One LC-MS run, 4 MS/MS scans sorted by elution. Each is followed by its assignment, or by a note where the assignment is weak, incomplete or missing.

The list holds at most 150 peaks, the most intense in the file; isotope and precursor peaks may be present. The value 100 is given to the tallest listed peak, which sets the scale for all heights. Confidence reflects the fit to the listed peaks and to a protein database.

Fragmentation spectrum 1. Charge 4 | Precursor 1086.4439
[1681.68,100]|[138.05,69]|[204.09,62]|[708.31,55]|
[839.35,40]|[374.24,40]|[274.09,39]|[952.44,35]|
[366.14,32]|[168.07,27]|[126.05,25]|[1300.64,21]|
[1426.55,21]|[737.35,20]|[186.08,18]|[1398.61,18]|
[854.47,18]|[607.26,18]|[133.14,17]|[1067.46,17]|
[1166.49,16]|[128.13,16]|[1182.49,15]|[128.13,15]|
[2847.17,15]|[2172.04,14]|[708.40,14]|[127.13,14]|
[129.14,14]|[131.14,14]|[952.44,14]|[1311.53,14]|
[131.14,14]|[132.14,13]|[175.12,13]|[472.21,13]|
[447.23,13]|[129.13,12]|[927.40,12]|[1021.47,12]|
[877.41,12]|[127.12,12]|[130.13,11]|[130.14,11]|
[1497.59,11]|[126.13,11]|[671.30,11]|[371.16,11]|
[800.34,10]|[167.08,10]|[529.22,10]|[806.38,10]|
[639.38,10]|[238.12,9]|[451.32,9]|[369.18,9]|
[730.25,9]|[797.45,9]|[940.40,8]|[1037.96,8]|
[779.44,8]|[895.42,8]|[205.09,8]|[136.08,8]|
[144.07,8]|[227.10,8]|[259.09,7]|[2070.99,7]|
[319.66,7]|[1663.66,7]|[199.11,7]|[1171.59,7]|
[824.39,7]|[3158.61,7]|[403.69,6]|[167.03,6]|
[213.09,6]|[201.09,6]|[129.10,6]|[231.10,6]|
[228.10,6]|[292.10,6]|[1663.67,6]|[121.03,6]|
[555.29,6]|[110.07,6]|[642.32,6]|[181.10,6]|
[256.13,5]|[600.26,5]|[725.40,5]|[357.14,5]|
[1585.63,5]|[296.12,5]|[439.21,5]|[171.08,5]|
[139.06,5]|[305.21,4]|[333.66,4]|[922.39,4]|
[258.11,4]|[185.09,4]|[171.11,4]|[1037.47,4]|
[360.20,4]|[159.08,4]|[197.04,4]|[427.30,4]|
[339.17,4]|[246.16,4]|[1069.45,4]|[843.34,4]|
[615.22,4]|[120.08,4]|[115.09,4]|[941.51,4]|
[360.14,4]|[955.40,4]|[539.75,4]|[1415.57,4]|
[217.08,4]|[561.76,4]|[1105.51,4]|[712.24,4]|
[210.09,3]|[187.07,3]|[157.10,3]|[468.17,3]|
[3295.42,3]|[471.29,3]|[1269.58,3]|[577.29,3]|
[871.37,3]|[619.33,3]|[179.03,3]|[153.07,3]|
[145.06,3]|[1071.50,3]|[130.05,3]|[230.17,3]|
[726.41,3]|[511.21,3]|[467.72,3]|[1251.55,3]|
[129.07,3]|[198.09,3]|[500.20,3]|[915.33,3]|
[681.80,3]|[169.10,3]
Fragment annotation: 175.12 y1; 246.16 y2; 360.20 y3; 447.23 y4; 607.26 y5; 708.31 y6; 839.35 y7; 952.44 y8; 1067.46 y9; 1182.49 y10; 1311.53 y11; 1426.55 y12; 1497.59 y13; 1681.68 y15; 472.21 b1; 737.35 b4; 824.39 b5; 895.42 b6; 952.44 b7; 1398.61 b11; 1663.67 y15-H2O; 2847.17 y28-H3PO4; 471.29 b2-H3PO4; 639.38 b4-H3PO4; 806.38 b5-H2O; 797.45 b6-H3PO4; 877.41 b6-H2O; 854.47 b7-H3PO4; 941.51 b8-H3PO4; 1021.47 b8-H2O; 1171.59 b10-H3PO4; 1251.55 b10-H2O; 1300.64 b11-H3PO4; 129.07 internal-AG; 145.06 internal-GS; 157.10 internal-PS-CO; 159.08 internal-AS; 167.08 internal-PS-H2O; 169.10 internal-PA; 171.11 internal-PT-CO; 181.10 internal-PT-H2O; 185.09 internal-PS; 187.07 internal-GE; 199.11 internal-PT; 201.09 internal-EA; 213.09 internal-TE-H2O; 227.10 internal-EP; 231.10 internal-TE; 238.12 internal-PAS-H2O; 256.13 internal-PAS; 258.11 internal-GEA; 259.09 internal-EE; 360.14 internal-TEE; 371.16 internal-PSAD; 500.20 internal-PSADE; 529.22 internal-PTGSGE; 615.22 internal-PSADED; 305.21 intact tag; 126.13 tag reporter; 127.12 tag reporter; 127.13 tag reporter; 128.13 tag reporter; 128.13 tag reporter; 129.13 tag reporter; 129.14 tag reporter; 130.13 tag reporter; 130.14 tag reporter; 131.14 tag reporter; 131.14 tag reporter; 132.14 tag reporter; 133.14 tag reporter
Top candidate: [+304.2071]-S[+79.9663]PPASAGSTEEPTGSGEAAEAS[+79.9663]PEPSADEDDLMTC[+57.0215]SNAR (70%) or [+304.2071]-S[+79.9663]PPASAGSTEEPTGS[+79.9663]GEAAEASPEPSADEDDLMTC[+57.0215]SNAR (20%) or [+304.2071]-S[+79.9663]PPASAGSTEEPT[+79.9663]GSGEAAEASPEPSADEDDLMTC[+57.0215]SNAR (10%)
Positional isomers that this scan does not fully resolve.

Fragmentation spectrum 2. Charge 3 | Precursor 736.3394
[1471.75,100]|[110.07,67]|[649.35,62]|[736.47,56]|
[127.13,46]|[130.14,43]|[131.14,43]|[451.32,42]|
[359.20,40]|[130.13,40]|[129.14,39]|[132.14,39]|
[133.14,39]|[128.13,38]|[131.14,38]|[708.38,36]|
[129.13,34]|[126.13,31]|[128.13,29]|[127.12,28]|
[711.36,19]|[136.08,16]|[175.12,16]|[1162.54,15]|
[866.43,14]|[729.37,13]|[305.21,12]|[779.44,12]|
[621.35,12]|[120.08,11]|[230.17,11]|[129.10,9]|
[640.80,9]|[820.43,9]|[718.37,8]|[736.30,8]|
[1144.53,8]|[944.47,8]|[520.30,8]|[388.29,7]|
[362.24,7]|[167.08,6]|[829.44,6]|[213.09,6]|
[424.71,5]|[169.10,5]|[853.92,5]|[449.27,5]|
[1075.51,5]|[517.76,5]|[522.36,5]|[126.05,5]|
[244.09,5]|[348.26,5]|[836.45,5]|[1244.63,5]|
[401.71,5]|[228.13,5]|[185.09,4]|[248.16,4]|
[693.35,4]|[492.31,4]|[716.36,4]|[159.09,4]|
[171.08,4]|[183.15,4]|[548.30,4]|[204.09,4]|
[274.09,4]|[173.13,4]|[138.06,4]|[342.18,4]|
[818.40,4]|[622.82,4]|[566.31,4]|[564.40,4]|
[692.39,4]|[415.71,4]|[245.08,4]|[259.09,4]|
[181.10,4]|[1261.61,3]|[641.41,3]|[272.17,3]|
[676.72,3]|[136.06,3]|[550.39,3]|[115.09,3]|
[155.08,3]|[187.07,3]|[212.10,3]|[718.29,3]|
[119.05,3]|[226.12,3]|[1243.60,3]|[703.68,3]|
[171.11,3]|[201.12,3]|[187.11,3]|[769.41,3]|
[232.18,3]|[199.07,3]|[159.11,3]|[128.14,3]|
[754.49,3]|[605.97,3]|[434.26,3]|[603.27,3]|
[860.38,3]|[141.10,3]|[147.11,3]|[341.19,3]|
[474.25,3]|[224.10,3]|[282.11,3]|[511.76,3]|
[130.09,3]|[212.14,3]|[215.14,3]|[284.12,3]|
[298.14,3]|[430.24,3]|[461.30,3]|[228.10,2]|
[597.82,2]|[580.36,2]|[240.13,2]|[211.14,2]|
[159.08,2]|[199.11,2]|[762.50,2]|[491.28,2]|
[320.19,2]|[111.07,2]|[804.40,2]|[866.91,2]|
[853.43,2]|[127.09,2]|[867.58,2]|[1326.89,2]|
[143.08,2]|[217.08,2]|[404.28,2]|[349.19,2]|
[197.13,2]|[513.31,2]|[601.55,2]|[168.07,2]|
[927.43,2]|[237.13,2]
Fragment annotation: 175.12 y1; 359.20 y3; 603.27 y5; 716.36 y6; 829.44 y7; 944.47 y8; 1075.51 y9; 566.31 b3; 729.37 b4; 866.43 b5; 341.19 y3-H2O; 342.18 y3-NH3; 1144.53 y10-H3PO4; 1243.60 y11-H3PO4; 548.30 b3-H2O; 711.36 b4-H2O; 424.71 b5-H2O²⁺; 474.25 b6-H2O²⁺; 517.76 b7-H3PO4²⁺; 640.80 b9-H3PO4²⁺; 818.40 b12-H3PO4²⁺; 703.68 precursor-H3PO4³⁺; 110.07 immonium H; 136.08 immonium Y; 305.21 intact tag; 126.13 tag reporter; 127.12 tag reporter; 127.13 tag reporter; 128.13 tag reporter; 128.13 tag reporter; 128.14 tag reporter; 129.13 tag reporter; 129.14 tag reporter; 130.13 tag reporter; 130.14 tag reporter; 131.14 tag reporter; 131.14 tag reporter; 132.14 tag reporter; 133.14 tag reporter; 111.07 immonium H iso1
Top candidate: [+304.2071]-SSSYHVS[+79.9663]MDLLEDPSR (90%) or [+304.2071]-S[+79.9663]SSYHVSMDLLEDPSR (5%)
Positional isomers that this scan does not fully resolve.
Molecular formula: C84[13C]7H145N22[15N]2O35PS; Theoretical neutral mass: 2205.9938 Da; Explained intensity: 52%

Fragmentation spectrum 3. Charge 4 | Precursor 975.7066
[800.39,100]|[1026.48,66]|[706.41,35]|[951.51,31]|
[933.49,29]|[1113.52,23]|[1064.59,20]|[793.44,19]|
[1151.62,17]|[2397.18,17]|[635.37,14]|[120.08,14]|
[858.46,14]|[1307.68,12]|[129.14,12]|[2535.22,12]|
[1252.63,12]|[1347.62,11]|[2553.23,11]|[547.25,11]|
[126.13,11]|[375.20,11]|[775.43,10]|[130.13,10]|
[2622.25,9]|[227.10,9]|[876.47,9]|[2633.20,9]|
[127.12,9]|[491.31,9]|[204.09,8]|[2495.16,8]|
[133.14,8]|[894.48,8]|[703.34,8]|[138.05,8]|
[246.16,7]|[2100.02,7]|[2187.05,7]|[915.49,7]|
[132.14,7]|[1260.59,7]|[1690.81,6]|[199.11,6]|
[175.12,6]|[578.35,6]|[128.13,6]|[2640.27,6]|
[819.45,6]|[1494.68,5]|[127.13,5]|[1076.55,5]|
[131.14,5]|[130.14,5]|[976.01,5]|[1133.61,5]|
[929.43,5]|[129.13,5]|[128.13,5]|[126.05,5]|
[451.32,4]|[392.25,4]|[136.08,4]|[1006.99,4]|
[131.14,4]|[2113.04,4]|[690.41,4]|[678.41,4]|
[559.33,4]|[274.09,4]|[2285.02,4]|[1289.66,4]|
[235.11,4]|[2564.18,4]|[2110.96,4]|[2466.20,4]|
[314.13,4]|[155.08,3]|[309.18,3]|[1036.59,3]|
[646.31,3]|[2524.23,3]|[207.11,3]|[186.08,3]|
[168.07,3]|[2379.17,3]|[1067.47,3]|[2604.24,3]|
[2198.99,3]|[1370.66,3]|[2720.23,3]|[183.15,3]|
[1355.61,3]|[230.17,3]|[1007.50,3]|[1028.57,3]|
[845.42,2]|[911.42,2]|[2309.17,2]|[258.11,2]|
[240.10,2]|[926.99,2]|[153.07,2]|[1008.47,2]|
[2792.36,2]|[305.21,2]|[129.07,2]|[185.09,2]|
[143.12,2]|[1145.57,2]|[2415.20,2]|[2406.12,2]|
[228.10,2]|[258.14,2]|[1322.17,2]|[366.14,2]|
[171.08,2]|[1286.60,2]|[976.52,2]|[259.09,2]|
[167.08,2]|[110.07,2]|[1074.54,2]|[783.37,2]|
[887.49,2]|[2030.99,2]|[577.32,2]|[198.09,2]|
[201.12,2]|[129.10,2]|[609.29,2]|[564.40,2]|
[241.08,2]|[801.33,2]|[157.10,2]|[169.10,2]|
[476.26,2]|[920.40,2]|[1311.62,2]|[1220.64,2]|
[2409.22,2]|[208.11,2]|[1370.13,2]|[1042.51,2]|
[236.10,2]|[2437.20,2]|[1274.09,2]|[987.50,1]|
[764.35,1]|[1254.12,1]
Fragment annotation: 175.12 y1; 246.16 y2; 375.20 y3; 547.25 y5; 646.31 y6; 703.34 y7; 800.39 y8; 929.43 y9; 1026.48 y10; 1113.52 y11; 1260.59 y12; 1347.62 y13; 1494.68 y14; 1690.81 y16; 2110.96 y19; 2285.02 y21; 2495.16 y23; 392.25 b1; 491.31 b2; 578.35 b3; 635.37 b4; 706.41 b5; 793.44 b6; 894.48 b7; 951.51 b8; 1064.59 b9; 1151.62 b10; 2406.12 b21; 783.37 y8-NH3; 911.42 y9-H2O; 1008.47 y10-H2O; 920.40 y17-H2O²⁺; 1006.99 y19-H3PO4²⁺; 2100.02 y20-H3PO4; 2187.05 y21-H3PO4; 2397.18 y23-H3PO4; 2564.18 y24-H3PO4; 775.43 b6-H2O; 876.47 b7-H2O; 933.49 b8-H2O; 1133.61 b10-H2O; 1220.64 b11-H2O; 1307.68 b12-H3PO4; 1311.62 b23-H2O²⁺; 678.41 a5; 1036.59 a9; 129.07 internal-GA; 129.10 internal-GV-CO; 155.08 internal-PG; 157.10 internal-GV; 167.08 internal-SP-H2O; 185.09 internal-SP; 199.11 internal-PE-CO; 201.12 internal-LS; 207.11 internal-FS-CO; 227.10 internal-PE; 235.11 internal-FS; 258.14 internal-GLS; 314.13 internal-SPE; 764.35 internal-PRS[+79.9663]PVF; 120.08 immonium F; 305.21 intact tag; 126.13 tag reporter; 127.12 tag reporter; 127.13 tag reporter; 128.13 tag reporter; 128.13 tag reporter; 129.13 tag reporter; 129.14 tag reporter; 130.13 tag reporter; 130.14 tag reporter; 131.14 tag reporter; 131.14 tag reporter; 132.14 tag reporter; 133.14 tag reporter; 1007.50 y19-H3PO4²⁺ iso1
Top candidate: [+304.2071]-SVSGASTGLSSS[+79.9663]PLSSPRS[+79.9663]PVFSFSPEPGVGDEAR (85%) or [+304.2071]-SVSGASTGLSSS[+79.9663]PLSS[+79.9663]PRSPVFSFSPEPGVGDEAR (10%)
Positional isomers that this scan does not fully resolve.
Molecular formula: C155[13C]7H258N42[15N]2O63P2; Theoretical neutral mass: 3898.7988 Da; Explained intensity: 74%

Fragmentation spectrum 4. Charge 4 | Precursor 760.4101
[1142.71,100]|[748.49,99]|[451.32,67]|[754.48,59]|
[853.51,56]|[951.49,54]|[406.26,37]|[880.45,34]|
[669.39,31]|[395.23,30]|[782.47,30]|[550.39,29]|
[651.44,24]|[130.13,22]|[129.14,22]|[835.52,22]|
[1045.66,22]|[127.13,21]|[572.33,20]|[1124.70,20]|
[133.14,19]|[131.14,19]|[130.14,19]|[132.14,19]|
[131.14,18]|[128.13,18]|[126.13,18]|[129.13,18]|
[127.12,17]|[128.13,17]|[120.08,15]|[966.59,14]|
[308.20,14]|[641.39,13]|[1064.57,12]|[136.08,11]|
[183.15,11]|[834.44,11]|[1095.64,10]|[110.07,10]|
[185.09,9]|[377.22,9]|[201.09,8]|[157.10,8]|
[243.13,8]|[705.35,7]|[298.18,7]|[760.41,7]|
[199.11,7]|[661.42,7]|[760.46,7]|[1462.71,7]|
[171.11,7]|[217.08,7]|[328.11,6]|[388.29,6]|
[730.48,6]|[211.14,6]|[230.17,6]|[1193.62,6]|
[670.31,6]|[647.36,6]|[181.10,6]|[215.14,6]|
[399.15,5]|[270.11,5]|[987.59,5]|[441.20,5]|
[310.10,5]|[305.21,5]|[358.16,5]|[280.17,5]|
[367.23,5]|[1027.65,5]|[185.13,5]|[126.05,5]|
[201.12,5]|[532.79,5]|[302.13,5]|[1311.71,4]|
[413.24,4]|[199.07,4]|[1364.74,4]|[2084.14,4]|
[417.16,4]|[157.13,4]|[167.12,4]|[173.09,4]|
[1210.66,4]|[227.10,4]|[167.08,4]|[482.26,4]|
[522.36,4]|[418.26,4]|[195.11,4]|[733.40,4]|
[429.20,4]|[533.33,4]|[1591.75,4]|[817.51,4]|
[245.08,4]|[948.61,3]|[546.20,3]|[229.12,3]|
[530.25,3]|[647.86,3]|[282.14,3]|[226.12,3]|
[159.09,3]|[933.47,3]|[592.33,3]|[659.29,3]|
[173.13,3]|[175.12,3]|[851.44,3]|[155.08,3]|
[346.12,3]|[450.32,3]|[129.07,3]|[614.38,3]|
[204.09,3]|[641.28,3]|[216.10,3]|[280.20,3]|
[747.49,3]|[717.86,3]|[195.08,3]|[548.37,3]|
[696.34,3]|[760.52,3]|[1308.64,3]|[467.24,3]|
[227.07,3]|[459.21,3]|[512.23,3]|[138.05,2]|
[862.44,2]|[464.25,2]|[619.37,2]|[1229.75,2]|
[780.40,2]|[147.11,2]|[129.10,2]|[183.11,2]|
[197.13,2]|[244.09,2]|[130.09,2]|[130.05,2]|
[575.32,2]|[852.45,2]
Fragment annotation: 451.32 y1; 550.39 y2; 651.44 y3; 748.49 y4; 835.52 y5; 418.26 y5²⁺; 948.61 y6; 1045.66 y7; 1142.71 y8; 1229.75 y9; 406.26 b1; 670.31 b3; 880.45 b5; 951.49 b6; 1064.57 b7; 1193.62 b8; 1308.64 b9; 730.48 y4-H2O; 817.51 y5-H2O; 1027.65 y7-H2O; 1124.70 y8-H2O; 572.33 b3-H3PO4; 669.39 b4-H3PO4; 782.47 b5-H3PO4; 862.44 b5-H2O; 853.51 b6-H3PO4; 933.47 b6-H2O; 966.59 b7-H3PO4; 1095.64 b8-H3PO4; 1210.66 b9-H3PO4; 1311.71 b10-H3PO4; 1462.71 b11-H2O; 1591.75 b12-H2O; 852.45 a5; 760.41 precursor⁴⁺; 155.08 internal-TA-H2O; 157.10 internal-SP-CO; 157.13 internal-LA-CO; 167.08 internal-SP-H2O; 167.12 internal-PP-CO; 171.11 internal-PT-CO; 173.09 internal-TA; 173.13 internal-LS-CO; 181.10 internal-PT-H2O; 183.11 internal-LS-H2O; 183.15 internal-PL-CO; 185.09 internal-SP; 185.13 internal-LA; 195.11 internal-PP; 199.07 internal-DT-H2O; 199.11 internal-PT; 201.09 internal-AE; 201.12 internal-LS; 211.14 internal-PL; 215.14 internal-LE-CO; 217.08 internal-DT; 227.07 internal-ED-H2O; 243.13 internal-LE; 245.08 internal-ED; 280.17 internal-PLS-H2O; 282.14 internal-SPP; 298.18 internal-PLS; 302.13 internal-TAE; 308.20 internal-PPL; 328.11 internal-EDT-H2O; 346.12 internal-EDT; 358.16 internal-LED; 395.23 internal-SPPL; 417.16 internal-EDTA; 429.20 internal-ALED; 459.21 internal-LEDT; 305.21 intact tag; 126.13 tag reporter; 127.12 tag reporter; 127.13 tag reporter; 128.13 tag reporter; 128.13 tag reporter; 129.13 tag reporter; 129.14 tag reporter; 130.13 tag reporter; 130.14 tag reporter; 131.14 tag reporter; 131.14 tag reporter; 132.14 tag reporter; 133.14 tag reporter
Top candidate: [+304.2071]-TPS[+79.9663]PLALEDTAELSSPPLSPTVK[+304.2071] (99%)
Molecular formula: C120[13C]14H223N26[15N]4O46P; Theoretical neutral mass: 3037.6121 Da; Explained intensity: 78%

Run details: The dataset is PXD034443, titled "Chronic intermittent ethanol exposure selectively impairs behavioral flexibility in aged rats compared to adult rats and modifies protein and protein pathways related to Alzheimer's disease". Biological source: Rattus norvegicus. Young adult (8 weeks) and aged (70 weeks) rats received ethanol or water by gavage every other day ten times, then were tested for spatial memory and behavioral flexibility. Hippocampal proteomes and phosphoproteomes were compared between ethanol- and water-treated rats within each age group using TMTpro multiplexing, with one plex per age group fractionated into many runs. Digestion was done with trypsin. Recorded on Q Exactive HF.